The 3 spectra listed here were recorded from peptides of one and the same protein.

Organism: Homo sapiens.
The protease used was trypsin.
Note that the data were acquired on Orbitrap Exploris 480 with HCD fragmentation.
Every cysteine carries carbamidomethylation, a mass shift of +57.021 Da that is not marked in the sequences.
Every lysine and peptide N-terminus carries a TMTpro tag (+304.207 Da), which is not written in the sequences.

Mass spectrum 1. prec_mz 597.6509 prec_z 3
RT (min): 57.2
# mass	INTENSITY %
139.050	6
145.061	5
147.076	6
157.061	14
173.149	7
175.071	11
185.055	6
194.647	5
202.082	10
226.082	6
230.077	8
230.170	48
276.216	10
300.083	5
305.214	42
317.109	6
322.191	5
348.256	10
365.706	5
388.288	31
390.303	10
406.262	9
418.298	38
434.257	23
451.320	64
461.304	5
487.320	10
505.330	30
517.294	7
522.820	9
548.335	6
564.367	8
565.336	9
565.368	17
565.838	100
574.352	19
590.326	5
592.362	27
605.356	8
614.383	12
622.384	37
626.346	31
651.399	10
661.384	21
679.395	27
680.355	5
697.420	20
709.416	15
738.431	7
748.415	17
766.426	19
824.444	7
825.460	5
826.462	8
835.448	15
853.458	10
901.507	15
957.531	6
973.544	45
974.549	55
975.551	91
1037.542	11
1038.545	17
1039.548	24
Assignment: LSSSSSNDSGNK
Posterior probability: 99%
Assignments:
  451.320 y1
  305.214 tag ion
  418.298 b1
  622.384 y3
  505.330 b2
  592.362 b3
  679.395 b4
  661.384 b4-H2O
  766.426 b5
  574.352 b3-H2O
  565.368 y2
  748.415 b5-H2O
  835.448 b6-H2O
  709.416 y4
  487.320 b2-H2O
  390.303 a1
  853.458 b6
  651.399 a4
  605.356 y3-NH3
  564.367 a3
  738.431 a5
  824.444 y5
  317.109 int SND
  548.335 y2-NH3
  825.460 a6

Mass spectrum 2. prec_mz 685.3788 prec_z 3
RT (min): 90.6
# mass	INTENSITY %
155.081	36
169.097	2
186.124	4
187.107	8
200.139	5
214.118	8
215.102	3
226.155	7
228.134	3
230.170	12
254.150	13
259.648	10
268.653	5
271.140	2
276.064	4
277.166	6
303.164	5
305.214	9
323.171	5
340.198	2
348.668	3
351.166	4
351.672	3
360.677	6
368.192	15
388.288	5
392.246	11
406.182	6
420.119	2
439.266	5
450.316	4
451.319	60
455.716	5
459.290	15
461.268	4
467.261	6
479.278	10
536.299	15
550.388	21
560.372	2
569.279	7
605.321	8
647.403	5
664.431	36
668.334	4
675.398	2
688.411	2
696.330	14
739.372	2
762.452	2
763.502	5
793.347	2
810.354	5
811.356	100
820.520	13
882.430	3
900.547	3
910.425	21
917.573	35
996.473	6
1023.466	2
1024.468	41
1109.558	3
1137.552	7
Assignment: SSGCDVNLPGVNVK
Posterior probability: 99%
Assignments:
  811.356 b5
  451.319 y1
  1024.468 b7
  664.431 y3
  155.081 int PG
  917.573 y6
  910.425 b6
  550.388 y2
  368.192 int PGVN
  536.299 b3
  459.290 y6^2
  696.330 b4
  820.520 y5
  254.150 int PGV
  392.246 b1
  479.278 b2
  305.214 tag ion
  187.107 int DV-CO
  214.118 int VN
  1137.552 b8
  467.261 int PGVNV
  996.473 a7
  763.502 y4
  647.403 y3-NH3
  200.139 int NL-CO
  668.334 a4
  276.064 int CD
  186.124 int VN-CO
  461.268 b2-H2O
  1109.558 a8
  882.430 a6
  900.547 y6-NH3
  228.134 int NL
  215.102 int DV
  271.140 int GVN
  420.119 int SGCD
  793.347 b5-H2O

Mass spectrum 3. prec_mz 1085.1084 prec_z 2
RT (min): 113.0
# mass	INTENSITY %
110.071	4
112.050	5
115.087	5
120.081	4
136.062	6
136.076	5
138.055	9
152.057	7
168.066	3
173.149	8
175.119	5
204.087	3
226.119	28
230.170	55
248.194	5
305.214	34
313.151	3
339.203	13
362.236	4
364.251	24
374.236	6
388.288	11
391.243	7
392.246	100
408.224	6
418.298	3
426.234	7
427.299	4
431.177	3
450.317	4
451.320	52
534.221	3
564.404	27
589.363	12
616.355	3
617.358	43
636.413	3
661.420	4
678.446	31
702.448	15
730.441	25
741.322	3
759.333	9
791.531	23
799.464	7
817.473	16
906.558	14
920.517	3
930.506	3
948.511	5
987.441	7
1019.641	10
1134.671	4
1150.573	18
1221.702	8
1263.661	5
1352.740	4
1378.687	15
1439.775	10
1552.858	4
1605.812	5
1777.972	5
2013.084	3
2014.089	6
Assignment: SPQISMSDIDLNLK
Posterior probability: 99%
Assignments:
  392.246 b1
  451.320 y1
  617.358 b3
  305.214 tag ion
  678.446 y3
  226.119 int PQ
  564.404 y2
  730.441 b4
  364.251 a1
  791.531 y4
  1150.573 b8
  817.473 b5
  702.448 a4
  1378.687 b10
  906.558 y5
  339.203 int PQI
  589.363 a3
  1019.641 y6
  1439.775 y10
  1221.702 y8
  426.234 int PQIS
  799.464 b5-H2O
  948.511 b6
  1263.661 b9
  1605.812 b12
  1777.972 y13
  1552.858 y11
  1134.671 y7
  1352.740 y9
  661.420 y3-NH3
  431.177 int SDID
  930.506 b6-H2O
  920.517 a6

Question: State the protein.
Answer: Neuroblast differentiation-associated protein AHNAK (AHNAK, Q09666).